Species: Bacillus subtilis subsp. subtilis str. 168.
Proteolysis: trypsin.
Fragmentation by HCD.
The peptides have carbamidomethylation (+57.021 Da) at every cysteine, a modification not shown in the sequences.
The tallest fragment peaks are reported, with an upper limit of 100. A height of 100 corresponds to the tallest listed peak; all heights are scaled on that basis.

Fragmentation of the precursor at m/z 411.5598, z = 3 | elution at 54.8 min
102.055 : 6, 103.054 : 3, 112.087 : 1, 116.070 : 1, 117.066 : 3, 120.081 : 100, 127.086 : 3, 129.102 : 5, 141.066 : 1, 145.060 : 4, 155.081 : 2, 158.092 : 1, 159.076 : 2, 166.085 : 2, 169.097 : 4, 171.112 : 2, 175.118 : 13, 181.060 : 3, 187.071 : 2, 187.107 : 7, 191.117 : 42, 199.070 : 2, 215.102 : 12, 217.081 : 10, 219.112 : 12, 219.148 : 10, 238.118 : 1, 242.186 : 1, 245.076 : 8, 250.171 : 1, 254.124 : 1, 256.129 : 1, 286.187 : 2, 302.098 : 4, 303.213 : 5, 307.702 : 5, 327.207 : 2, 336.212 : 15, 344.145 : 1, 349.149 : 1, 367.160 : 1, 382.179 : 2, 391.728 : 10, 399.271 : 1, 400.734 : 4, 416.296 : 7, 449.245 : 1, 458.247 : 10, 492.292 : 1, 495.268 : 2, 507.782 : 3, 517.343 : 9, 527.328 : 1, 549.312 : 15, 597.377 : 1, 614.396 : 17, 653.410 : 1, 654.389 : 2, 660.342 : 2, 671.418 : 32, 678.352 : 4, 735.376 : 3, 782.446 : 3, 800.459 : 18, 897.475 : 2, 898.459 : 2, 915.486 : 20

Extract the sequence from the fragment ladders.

Precursor m/z = 411.5598, charge = 3+, neutral mass = 1231.658 Da.

y ions, from the C-terminus, starting at water plus a proton (19.018):
y1 175.118: +156.100 = R
y2 303.213: +128.095 = K
y3 416.296: +113.083 = L/I
y4 517.343: +101.047 = T
y5 614.396: +97.053 = P
y6 671.418: +57.022 = G
y7 800.459: +129.041 = E
y8 915.486: +115.027 = D
MH+ - last y ion: 317.18 = a gap, not read here

Reading, N- to C-terminus: {317.18}DEGPTLKR (unresolved stretches are given as masses). Read L as L or I.

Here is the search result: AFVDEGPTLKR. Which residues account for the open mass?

- AFV: calculated 317.174, observed 317.18
Peptide mass: 1231.656 Da (calculated).

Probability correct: 0.99
Fragment matches:
102.06  immonium E
112.09  immonium R-NH3
120.08  immonium F
127.09  internal GP-CO
155.08  internal GP
158.09  y1-NH3
159.08  internal EG-CO
175.12  y1
187.07  internal EG
187.11  internal VD-CO
191.12  a2
215.10  internal VD
217.08  internal DE-CO
219.11  b2
238.12  internal GPT-H2O
242.19  internal LK
245.08  internal DE
250.17  y4-H2O(2+)
256.13  internal GPT
286.19  y2-NH3
302.10  internal DEG
303.21  y2
307.70  y5(2+)
327.21  y6-H2O(2+)
336.21  y6(2+)
344.15  internal VDE
391.73  y7-H2O(2+)
399.27  y3-NH3
400.73  y7(2+)
416.30  y3
449.25  y8-H2O(2+)
458.25  y8(2+)
507.78  y9(2+)
517.34  y4
614.40  y5
653.41  y6-H2O
654.39  y6-NH3
671.42  y6
782.45  y7-H2O
800.46  y7
897.48  y8-H2O
898.46  y8-NH3
915.49  y8